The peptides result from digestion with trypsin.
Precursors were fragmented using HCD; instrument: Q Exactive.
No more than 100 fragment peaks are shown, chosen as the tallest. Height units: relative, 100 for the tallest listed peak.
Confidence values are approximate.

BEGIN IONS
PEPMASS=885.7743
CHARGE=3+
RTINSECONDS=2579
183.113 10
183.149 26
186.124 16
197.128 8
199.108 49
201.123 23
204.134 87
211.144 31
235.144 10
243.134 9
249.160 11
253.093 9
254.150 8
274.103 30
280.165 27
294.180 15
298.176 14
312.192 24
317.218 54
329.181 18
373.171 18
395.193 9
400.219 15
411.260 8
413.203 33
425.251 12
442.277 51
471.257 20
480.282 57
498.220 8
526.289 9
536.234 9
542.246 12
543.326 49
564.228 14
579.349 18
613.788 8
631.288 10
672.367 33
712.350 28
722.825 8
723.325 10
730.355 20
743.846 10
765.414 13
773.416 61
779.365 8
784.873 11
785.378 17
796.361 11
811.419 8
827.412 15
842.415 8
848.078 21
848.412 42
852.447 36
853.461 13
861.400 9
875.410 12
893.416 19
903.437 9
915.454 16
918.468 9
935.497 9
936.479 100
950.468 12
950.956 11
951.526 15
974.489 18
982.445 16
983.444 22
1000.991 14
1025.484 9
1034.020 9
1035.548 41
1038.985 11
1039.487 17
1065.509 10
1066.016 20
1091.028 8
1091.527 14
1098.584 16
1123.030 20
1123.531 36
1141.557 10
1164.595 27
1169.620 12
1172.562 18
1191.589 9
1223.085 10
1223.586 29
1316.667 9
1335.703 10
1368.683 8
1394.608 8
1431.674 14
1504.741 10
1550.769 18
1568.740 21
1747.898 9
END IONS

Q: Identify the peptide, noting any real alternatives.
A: IPTVDETAFIHDM(+15.99)AFVSGEVYIGK (99%)

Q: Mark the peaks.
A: 183.149 a2+; 186.124 y2-H2O+; 204.134 y2+; 211.144 b2+; 274.103 int. SGE; 280.165 int. PTV-H2O; 294.180 b3-H2O+; 298.176 int. PTV; 312.192 b3+; 317.218 y3+; 373.171 int. VSGE; 411.260 b4+; 413.203 int. PTVD; 480.282 y4+; 526.289 b5+; 542.246 int. PTVDE; 579.349 y5+; 743.846 b13++; 765.414 y7+; 779.365 b14++; 784.873 y14++; 785.378 y14++ isotope; 827.412 b8+; 848.078 y23+++; 848.412 y23+++ isotope; 852.447 y8+; 918.468 y17-CH4SO++; 950.468 y17++; 974.489 b9+; 1000.991 y18++; 1038.985 b19++; 1039.487 b19++ isotope; 1065.509 y19++; 1066.016 y19++ isotope; 1091.028 y20-CH4SO++; 1091.527 y20-CH4SO++ isotope; 1098.584 y10+; 1123.030 y20++; 1123.531 y20++ isotope; 1169.620 y11+; 1172.562 y21++; 1223.085 y22++; 1316.667 y12+; 1431.674 y13+; 1504.741 y14-CH4SO+; 1568.740 y14+